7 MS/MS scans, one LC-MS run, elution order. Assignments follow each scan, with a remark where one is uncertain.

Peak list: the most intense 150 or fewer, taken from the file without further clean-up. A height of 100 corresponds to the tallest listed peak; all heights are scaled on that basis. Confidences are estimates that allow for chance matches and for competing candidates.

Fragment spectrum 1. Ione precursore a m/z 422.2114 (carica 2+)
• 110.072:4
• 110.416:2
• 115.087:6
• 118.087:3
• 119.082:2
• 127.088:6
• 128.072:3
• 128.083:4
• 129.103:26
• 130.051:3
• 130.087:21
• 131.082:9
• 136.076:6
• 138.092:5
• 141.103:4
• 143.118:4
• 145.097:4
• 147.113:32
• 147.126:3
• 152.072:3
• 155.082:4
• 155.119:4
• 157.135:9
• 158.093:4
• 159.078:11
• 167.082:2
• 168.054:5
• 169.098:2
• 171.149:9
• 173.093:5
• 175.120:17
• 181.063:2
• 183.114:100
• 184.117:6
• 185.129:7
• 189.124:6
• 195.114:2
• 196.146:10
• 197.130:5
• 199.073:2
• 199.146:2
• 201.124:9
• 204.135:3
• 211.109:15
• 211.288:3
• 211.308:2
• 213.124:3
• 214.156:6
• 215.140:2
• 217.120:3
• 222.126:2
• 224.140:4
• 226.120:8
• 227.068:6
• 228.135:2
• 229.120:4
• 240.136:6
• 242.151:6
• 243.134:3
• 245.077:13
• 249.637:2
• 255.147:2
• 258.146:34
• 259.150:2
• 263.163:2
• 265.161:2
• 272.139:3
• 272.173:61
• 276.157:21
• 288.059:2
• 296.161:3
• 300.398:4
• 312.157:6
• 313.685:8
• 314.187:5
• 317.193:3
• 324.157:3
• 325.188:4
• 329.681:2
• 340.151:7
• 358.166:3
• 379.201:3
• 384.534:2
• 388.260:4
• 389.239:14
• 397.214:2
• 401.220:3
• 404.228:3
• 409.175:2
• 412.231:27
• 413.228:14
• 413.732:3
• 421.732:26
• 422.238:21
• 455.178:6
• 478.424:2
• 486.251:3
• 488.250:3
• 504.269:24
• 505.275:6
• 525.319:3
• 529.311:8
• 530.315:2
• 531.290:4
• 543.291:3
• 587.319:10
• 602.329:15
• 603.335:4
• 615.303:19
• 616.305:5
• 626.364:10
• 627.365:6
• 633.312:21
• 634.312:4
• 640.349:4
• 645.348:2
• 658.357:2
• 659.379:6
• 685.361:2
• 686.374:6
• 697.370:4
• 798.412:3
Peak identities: y1 +K at 147.113 | y2 +E at 276.157 | y3 +I at 389.239 | y4 +D at 504.269 | y5 +E at 633.312 | b2 +E[Dehydrated]V at 211.109 | b3 +E at 340.151 | b4 +D at 455.178 | y1-H2O at 129.103 | y1-NH3 at 130.087 | y2-H2O at 258.146 | y5-H2O at 615.303 | a2 at 183.114 | a3 at 312.157 | a2 isotope at 184.117 | y2-H2O isotope at 259.150 | y4 isotope at 505.275 | y5-H2O isotope at 616.305 | y5 isotope at 634.312
Candidate: E[Dehydrated]VEDIEK
Probability correct: 0.45
Other candidates: EVE[Dehydrated]DIEK, probability 0.30; EVED[Dehydrated]IEK, probability 0.05
These differ only in where the modification sits.

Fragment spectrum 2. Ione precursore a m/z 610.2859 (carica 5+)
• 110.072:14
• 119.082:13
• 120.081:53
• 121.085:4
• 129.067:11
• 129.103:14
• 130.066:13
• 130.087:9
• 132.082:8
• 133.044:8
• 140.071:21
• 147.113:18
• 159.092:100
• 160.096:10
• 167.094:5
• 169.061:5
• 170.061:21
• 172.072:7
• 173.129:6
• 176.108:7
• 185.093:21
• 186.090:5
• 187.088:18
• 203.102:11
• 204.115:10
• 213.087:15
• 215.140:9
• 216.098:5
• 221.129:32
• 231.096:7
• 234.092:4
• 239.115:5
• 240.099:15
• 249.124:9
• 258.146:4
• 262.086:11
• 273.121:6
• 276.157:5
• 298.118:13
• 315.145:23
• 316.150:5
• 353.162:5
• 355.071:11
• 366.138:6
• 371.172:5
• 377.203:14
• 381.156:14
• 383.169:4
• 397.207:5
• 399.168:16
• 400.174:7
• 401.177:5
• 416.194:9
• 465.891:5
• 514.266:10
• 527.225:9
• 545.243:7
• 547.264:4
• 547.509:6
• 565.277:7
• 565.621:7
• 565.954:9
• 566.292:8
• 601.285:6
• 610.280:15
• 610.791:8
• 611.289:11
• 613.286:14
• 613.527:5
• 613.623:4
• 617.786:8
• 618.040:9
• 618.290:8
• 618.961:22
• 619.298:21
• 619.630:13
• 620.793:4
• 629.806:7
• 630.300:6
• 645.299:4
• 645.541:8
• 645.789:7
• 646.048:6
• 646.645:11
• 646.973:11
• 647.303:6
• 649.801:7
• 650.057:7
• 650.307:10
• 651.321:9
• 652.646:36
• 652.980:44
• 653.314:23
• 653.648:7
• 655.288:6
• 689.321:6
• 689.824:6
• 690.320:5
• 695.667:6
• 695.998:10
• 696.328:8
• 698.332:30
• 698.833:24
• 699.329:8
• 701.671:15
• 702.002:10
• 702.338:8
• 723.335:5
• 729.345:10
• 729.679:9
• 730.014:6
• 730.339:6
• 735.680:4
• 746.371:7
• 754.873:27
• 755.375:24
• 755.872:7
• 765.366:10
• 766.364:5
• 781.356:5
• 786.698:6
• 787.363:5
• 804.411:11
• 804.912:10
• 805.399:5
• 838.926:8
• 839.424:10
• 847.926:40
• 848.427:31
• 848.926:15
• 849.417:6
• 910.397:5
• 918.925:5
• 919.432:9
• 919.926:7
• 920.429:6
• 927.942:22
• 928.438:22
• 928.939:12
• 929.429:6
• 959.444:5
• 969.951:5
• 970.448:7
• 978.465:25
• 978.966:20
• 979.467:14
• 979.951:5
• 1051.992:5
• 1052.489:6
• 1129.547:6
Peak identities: y1 +K at 147.113 | y2 +E at 276.157 | y3 +T at 377.203 | y4 +H at 514.266 | y5 +H at 651.321 | y6 +N at 765.366 | y7 +H[Carbamidomethyl] at 959.444 | y9 +GL at 1129.547 | y9 2+ at 565.277 | y10 2+ +E at 629.806 | y11 2+ +H at 698.332 | y11 3+ at 465.891 | y12 2+ +L at 754.873 | y13 2+ +V at 804.411 | y14 2+ +S at 847.926 | y14 3+ at 565.621 | y15 2+ +C[Carbamidomethyl] at 927.942 | y15 3+ at 618.961 | y16 2+ +T at 978.465 | y16 3+ at 652.646 | y17 2+ +F at 1051.992 | y17 3+ at 701.671 | b2 +ET at 231.096 | b4 +WQ at 545.243 | y1-H2O at 129.103 | y1-NH3 at 130.087 | y2-H2O at 258.146 | y2-NH3 2+ at 130.066 | y4-NH3 2+ at 249.124 | y10-H2O 2+ at 620.793 | y11-H2O 2+ at 689.321 | y12-NH3 2+ at 746.371 | y14-H2O 2+ at 838.926 | y14-NH3 2+ at 839.424 | y15-H2O 2+ at 918.925 | y15-NH3 2+ at 919.432 | y16-NH3 2+ at 969.951 | b2-H2O at 213.087 | b3-H2O at 399.168 | b4-H2O at 527.225 | b5-H2O at 655.288 | a2 at 203.102 | int(GN) at 172.072 | int(NT) at 216.098 | int(TC[Carbamidomethyl]-CO) at 234.092 | int(HT) at 239.115 | int(TC[Carbamidomethyl]) at 262.086 | int(GNT) at 273.121 | int(WQ) at 315.145 | int(QGNT) at 401.177 | int(TWQ) at 416.194 | imm(H) at 110.072 | imm(F) at 120.081 | imm(C(cam)) at 133.044 | imm(W) at 159.092 | imm(F) isotope at 121.085 | imm(W) isotope at 160.096 | int(WQ) isotope at 316.150 | b3-H2O isotope at 400.174 | y14 3+ isotope at 565.954 | y14 3+ 2nd isotope at 566.292 | y15 3+ isotope at 619.298 | y15 3+ 2nd isotope at 619.630 | y16 3+ isotope at 652.980 | y16 3+ 2nd isotope at 653.314 | y16 3+ 3rd isotope at 653.648 | y11-H2O 2+ isotope at 689.824 | y11-H2O 2+ 2nd isotope at 690.320 | y11 2+ isotope at 698.833 | y11 2+ 2nd isotope at 699.329 | y17 3+ isotope at 702.002 | y17 3+ 2nd isotope at 702.338 | y12 2+ isotope at 755.375 | y12 2+ 2nd isotope at 755.872 | y6 isotope at 766.364 | y13 2+ isotope at 804.912 | y14 2+ isotope at 848.427 | y14 2+ 2nd isotope at 848.926 | y15-NH3 2+ isotope at 919.926 | y15-NH3 2+ 2nd isotope at 920.429 | y15 2+ isotope at 928.438 | y15 2+ 2nd isotope at 928.939 | y16-NH3 2+ isotope at 970.448 | y16 2+ isotope at 978.966 | y16 2+ 2nd isotope at 979.467 | y17 2+ isotope at 1052.489
Candidate: ETWQQGNTFTC[Carbamidomethyl]SVLHEGLH[Carbamidomethyl]NHHTEK
Probability correct: 0.90
Other candidates: none
Molecular formula: C130H191N41O43S

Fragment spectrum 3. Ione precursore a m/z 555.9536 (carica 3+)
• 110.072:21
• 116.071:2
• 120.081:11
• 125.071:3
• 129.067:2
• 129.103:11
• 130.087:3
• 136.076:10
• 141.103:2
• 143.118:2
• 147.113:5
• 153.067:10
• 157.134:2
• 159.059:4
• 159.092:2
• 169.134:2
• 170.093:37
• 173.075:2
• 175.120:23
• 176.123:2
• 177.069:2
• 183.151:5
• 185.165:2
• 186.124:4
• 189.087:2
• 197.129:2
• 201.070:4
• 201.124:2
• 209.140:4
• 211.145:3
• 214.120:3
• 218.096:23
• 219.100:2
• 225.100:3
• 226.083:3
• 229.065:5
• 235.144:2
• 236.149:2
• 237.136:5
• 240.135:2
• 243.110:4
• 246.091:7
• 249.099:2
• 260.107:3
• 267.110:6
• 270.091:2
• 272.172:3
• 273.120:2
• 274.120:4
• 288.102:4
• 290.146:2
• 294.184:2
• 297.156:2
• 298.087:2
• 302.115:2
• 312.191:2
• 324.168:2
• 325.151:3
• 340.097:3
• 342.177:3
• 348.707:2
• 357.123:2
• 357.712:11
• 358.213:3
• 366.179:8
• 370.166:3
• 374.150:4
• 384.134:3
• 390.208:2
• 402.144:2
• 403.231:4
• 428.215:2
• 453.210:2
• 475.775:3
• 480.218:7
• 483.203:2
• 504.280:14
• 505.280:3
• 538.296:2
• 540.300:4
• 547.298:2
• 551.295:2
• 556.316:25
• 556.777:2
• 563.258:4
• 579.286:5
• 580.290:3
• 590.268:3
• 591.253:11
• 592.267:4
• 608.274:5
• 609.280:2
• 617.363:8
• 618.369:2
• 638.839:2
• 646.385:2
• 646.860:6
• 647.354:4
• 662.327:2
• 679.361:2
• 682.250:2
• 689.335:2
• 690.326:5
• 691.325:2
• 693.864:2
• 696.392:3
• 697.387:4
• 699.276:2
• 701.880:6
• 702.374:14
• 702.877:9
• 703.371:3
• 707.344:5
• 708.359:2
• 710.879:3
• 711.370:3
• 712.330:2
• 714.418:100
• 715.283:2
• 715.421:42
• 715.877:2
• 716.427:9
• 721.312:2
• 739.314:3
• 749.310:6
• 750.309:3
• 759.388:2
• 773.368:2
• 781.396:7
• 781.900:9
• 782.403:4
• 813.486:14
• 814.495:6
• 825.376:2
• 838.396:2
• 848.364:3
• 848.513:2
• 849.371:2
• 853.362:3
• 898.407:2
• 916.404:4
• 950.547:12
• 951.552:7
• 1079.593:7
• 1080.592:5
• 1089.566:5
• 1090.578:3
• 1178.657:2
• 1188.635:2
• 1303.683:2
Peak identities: nothing assigned
Candidate: no reliable match

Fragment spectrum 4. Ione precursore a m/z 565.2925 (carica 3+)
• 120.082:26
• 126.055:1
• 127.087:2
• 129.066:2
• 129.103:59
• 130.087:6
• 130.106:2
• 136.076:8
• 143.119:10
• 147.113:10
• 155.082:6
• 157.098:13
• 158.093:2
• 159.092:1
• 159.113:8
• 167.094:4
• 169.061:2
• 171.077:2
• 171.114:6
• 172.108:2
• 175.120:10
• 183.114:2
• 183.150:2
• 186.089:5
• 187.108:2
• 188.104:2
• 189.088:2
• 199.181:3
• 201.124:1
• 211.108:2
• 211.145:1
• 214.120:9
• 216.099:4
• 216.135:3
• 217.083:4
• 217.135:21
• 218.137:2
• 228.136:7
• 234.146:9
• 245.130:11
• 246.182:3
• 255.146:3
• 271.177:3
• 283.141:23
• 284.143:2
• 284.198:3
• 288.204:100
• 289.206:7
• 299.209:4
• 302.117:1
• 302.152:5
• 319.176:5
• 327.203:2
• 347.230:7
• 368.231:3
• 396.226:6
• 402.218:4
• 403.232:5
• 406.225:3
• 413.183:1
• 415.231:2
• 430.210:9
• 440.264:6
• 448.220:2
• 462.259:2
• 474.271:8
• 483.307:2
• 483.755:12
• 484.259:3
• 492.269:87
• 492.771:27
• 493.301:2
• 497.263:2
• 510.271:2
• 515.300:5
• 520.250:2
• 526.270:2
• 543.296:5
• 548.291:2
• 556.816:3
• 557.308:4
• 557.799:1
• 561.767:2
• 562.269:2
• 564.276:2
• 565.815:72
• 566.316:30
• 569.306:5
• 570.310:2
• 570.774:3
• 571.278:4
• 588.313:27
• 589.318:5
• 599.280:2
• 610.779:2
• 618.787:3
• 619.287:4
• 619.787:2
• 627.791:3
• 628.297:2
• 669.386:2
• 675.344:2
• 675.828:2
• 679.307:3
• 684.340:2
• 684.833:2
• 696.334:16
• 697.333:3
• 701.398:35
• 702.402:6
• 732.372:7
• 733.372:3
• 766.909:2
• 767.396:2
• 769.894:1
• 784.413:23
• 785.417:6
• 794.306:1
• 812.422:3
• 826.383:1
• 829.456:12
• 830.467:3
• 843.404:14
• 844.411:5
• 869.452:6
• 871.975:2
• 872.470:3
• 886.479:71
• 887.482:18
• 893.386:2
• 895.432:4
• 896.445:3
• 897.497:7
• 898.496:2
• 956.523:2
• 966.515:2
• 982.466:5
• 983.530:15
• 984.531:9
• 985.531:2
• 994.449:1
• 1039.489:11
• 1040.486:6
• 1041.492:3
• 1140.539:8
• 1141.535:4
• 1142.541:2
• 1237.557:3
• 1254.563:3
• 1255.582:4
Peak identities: y1 +K at 147.113 | y2 +V at 246.182 | y3 +H[Carbamidomethyl] at 440.264 | y4 +E at 569.306 | y5 +Y at 732.372 | y6 +Y at 895.432 | y6 2+ at 448.220 | y7 +S at 982.466 | y8 +G at 1039.489 | y8 2+ at 520.250 | y9 +T at 1140.539 | y9 2+ at 570.774 | y10 2+ +N at 627.791 | y11 2+ +L at 684.340 | b2 +GV at 157.098 | b3 +G at 214.120 | b4 +L at 327.203 | y1-NH3 at 130.087 | y9-H2O 2+ at 561.767 | y10-H2O 2+ at 618.787 | y10-NH3 2+ at 619.287 | y11-NH3 2+ at 675.828 | a2 at 129.103 | a4 at 299.209 | imm(Y) at 136.076 | a2 isotope at 130.106 | y9-H2O 2+ isotope at 562.269 | y4 isotope at 570.310 | y9 2+ isotope at 571.278 | y10-NH3 2+ isotope at 619.787 | y10 2+ isotope at 628.297 | y5 isotope at 733.372 | y8 isotope at 1040.486 | y8 2nd isotope at 1041.492 | y9 isotope at 1141.535 | y9 2nd isotope at 1142.541
Candidate: GVGLLNTGSYYEH[Carbamidomethyl]VK
Probability correct: 0.75
Other candidates: none

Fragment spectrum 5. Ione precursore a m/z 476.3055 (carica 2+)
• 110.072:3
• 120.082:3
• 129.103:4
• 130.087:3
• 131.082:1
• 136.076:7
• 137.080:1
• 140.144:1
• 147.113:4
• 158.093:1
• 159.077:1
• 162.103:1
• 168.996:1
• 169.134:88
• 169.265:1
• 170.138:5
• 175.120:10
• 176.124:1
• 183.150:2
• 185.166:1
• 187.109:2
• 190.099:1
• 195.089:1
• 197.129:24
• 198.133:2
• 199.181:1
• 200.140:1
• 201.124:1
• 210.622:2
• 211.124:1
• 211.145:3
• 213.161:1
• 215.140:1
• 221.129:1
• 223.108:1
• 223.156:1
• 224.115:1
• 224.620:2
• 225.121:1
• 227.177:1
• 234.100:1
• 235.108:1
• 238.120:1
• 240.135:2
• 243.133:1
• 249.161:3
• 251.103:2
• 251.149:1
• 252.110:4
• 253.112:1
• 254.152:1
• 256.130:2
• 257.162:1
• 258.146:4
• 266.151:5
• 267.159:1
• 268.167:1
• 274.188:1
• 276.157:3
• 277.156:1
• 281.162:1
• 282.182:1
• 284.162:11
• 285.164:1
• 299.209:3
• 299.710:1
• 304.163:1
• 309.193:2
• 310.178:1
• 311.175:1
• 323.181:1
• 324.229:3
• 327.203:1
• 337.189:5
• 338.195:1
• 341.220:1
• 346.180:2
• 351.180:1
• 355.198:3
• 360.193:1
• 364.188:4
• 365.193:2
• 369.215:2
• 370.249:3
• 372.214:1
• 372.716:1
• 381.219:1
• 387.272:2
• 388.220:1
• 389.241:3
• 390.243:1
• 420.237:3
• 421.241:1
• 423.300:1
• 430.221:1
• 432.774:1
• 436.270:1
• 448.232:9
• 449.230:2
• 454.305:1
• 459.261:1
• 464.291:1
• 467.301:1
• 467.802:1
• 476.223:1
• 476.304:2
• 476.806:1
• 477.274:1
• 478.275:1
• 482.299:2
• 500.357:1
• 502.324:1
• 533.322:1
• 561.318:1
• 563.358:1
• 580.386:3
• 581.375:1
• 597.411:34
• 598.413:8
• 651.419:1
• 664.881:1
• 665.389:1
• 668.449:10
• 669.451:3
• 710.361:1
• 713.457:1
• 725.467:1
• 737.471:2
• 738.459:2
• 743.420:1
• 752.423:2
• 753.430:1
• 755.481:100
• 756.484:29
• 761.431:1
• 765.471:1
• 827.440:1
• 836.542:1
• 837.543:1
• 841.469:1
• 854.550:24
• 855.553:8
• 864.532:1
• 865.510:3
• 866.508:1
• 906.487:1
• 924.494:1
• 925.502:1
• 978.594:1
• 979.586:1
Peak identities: y1 +R at 175.120 | y2 +V at 274.188 | y3 +L at 387.272 | y4 +I at 500.357 | y5 +P at 597.411 | y5 2+ at 299.209 | y6 +A at 668.449 | y7 +S at 755.481 | y8 +V at 854.550 | b2 +PV at 197.129 | b3 +S at 284.162 | b4 +A at 355.198 | y1-NH3 at 158.093 | y2-NH3 at 257.162 | y3-NH3 at 370.249 | y5-NH3 at 580.386 | y6-NH3 at 651.419 | y7-H2O at 737.471 | y7-NH3 at 738.459 | y8-H2O at 836.542 | b3-H2O at 266.151 | b4-H2O at 337.189 | a2 at 169.134 | a4 at 327.203 | p-H2O 2+ at 467.301 | p 2+ at 476.304 | int(SA-CO) at 131.082 | int(SA) at 159.077 | int(PI-CO) at 183.150 | int(LV-CO) at 185.166 | int(VS) at 187.109 | int(IL-CO) at 199.181 | int(PI) at 211.145 | int(LV) at 213.161 | int(IL) at 227.177 | int(SAP-H2O) at 238.120 | int(VSA-H2O) at 240.135 | int(SAP) at 256.130 | int(VSA) at 258.146 | int(API) at 282.182 | int(PIL) at 324.229 | int(SAPI) at 369.215 | int(PILV) at 423.300 | a2 isotope at 170.138 | y1 isotope at 176.124 | b2 isotope at 198.133 | b3 isotope at 285.164 | y5 2+ isotope at 299.710 | b4-H2O isotope at 338.195 | p-H2O 2+ isotope at 467.802 | p 2+ isotope at 476.806 | y5 isotope at 598.413 | y6 isotope at 669.451 | y7 isotope at 756.484 | y8-H2O isotope at 837.543 | y8 isotope at 855.553
Candidate: PVSAPILVR
Probability correct: 0.99
Other candidates: none
Molecular formula: C44H78N12O11

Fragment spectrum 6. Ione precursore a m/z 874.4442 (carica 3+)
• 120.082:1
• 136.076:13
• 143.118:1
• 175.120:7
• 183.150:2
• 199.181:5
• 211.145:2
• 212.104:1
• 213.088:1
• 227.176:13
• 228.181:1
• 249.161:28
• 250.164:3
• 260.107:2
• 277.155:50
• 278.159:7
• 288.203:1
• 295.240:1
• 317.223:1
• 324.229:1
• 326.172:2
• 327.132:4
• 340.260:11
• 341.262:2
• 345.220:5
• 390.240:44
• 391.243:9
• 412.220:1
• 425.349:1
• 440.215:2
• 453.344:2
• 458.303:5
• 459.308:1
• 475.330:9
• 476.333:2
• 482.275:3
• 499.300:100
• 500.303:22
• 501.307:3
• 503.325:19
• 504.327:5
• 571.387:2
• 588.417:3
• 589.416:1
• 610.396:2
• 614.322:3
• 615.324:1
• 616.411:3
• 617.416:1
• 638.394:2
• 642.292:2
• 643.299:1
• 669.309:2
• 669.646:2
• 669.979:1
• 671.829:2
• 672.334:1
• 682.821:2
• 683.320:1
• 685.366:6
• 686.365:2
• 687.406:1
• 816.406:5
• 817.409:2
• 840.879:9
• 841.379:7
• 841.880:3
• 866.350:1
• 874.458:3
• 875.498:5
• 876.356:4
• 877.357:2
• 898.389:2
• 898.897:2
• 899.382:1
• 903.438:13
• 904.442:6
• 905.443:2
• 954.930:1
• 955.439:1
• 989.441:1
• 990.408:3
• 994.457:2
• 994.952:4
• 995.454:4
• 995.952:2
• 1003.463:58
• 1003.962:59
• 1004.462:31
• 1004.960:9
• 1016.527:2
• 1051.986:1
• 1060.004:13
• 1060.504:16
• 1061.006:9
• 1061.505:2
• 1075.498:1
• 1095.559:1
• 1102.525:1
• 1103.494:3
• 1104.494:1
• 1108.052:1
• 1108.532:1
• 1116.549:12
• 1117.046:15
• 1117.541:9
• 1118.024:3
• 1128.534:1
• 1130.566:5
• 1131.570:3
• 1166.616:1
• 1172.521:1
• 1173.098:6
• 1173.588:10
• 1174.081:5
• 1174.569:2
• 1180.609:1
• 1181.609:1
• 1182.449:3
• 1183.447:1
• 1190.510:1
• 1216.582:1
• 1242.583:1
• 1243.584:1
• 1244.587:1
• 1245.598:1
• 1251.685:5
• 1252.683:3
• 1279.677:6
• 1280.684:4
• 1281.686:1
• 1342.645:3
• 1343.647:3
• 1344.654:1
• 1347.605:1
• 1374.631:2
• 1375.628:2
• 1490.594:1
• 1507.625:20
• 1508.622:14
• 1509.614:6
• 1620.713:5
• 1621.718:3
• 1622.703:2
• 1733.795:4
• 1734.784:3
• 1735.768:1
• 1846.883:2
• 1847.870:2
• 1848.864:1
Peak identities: y1 +R at 175.120 | y2 +I at 288.203 | y4 +PN at 499.300 | y5 +D at 614.322 | y6 +A at 685.366 | y7 +M at 816.406 | y8 +S at 903.438 | y9 +L at 1016.527 | y10 +N at 1130.566 | y11 +D at 1245.598 | y12 +P at 1342.645 | y12 2+ at 671.829 | y16 2+ at 898.389 | y17 2+ +L at 954.930 | y18 2+ +P at 1003.463 | y19 2+ +L at 1060.004 | y20 2+ +L at 1116.549 | y21 2+ +I at 1173.098 | b2 +LY at 277.155 | b3 +I at 390.240 | b4 +L at 503.325 | b5 +L at 616.411 | b10 at 1180.609 | b11 +V at 1279.677 | y4-NH3 at 482.275 | y18-H2O 2+ at 994.457 | y18-NH3 2+ at 994.952 | a2 at 249.161 | a4 at 475.330 | a5 at 588.417 | a11 at 1251.685 | int(LP-CO) at 183.150 | int(IL-CO) at 199.181 | int(LP) at 211.145 | int(PN) at 212.104 | int(PD) at 213.088 | int(IL) at 227.176 | int(LLP) at 324.229 | int(PDN) at 327.132 | int(ILL) at 340.260 | int(PDNL) at 440.215 | imm(Y) at 136.076 | int(IL) isotope at 228.181 | a2 isotope at 250.164 | b2 isotope at 278.159 | int(ILL) isotope at 341.262 | b3 isotope at 391.243 | a4 isotope at 476.333 | y4 isotope at 500.303 | y4 2nd isotope at 501.307 | b4 isotope at 504.327 | a5 isotope at 589.416 | y5 isotope at 615.324 | b5 isotope at 617.416 | y12 2+ isotope at 672.334 | y6 isotope at 686.365 | y7 isotope at 817.409 | y16 2+ isotope at 898.897 | y8 isotope at 904.442 | y8 2nd isotope at 905.443 | y17 2+ isotope at 955.439 | y18-NH3 2+ isotope at 995.454 | y18-NH3 2+ 2nd isotope at 995.952 | y18 2+ isotope at 1003.962 | y18 2+ 2nd isotope at 1004.462 | y18 2+ 3rd isotope at 1004.960 | y19 2+ isotope at 1060.504 | y19 2+ 2nd isotope at 1061.006 | y19 2+ 3rd isotope at 1061.505 | y20 2+ isotope at 1117.046 | y20 2+ 2nd isotope at 1117.541 | y10 isotope at 1131.570 | b10 isotope at 1181.609 | a11 isotope at 1252.683 | b11 isotope at 1280.684 | b11 2nd isotope at 1281.686 | y12 isotope at 1343.647 | y12 2nd isotope at 1344.654
Candidate: LYILLPLDC[Carbamidomethyl]GVPDNLSMADPNIR and a sodium ion in place of a proton (+21.982 Da), position not fixed by the fragments
Probability correct: 0.90
Other candidates: none

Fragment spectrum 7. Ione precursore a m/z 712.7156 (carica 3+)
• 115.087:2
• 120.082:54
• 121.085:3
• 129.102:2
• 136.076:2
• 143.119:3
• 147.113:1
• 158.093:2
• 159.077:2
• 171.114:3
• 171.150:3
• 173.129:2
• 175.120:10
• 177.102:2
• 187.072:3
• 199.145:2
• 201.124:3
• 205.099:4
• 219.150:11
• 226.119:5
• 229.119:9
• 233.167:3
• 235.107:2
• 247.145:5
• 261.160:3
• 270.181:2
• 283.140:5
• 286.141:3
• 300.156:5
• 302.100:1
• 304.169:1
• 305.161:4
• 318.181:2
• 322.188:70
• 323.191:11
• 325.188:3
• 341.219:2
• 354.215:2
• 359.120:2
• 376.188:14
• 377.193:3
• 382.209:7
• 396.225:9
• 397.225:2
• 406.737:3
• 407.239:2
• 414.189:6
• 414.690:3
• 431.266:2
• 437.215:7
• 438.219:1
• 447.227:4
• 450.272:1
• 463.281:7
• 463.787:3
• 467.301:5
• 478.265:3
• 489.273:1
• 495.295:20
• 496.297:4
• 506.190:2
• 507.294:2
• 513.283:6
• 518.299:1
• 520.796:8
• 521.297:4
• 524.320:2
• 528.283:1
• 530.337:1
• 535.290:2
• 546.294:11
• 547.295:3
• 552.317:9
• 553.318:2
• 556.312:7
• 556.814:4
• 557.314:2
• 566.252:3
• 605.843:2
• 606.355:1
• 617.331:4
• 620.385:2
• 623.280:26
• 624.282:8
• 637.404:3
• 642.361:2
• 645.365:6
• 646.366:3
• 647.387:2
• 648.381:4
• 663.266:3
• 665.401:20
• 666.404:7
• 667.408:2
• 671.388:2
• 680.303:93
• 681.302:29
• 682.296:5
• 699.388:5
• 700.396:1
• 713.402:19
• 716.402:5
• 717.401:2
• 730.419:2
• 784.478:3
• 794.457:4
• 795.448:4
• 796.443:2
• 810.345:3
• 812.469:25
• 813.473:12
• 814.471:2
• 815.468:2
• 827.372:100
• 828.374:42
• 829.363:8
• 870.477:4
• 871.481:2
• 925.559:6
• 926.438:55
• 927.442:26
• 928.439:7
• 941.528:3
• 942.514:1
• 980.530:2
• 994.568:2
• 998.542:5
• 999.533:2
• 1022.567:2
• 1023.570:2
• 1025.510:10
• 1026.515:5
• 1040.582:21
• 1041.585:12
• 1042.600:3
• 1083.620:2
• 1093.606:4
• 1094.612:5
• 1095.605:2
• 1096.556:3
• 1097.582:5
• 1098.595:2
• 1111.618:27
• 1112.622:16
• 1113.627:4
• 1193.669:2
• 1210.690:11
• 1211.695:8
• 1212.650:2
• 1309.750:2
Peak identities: nothing assigned
Candidate: no confident match

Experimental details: The sample is from Homo sapiens. The sample was digested using trypsin. The mass spectrometer used was Q Exactive, with HCD as the fragmentation method.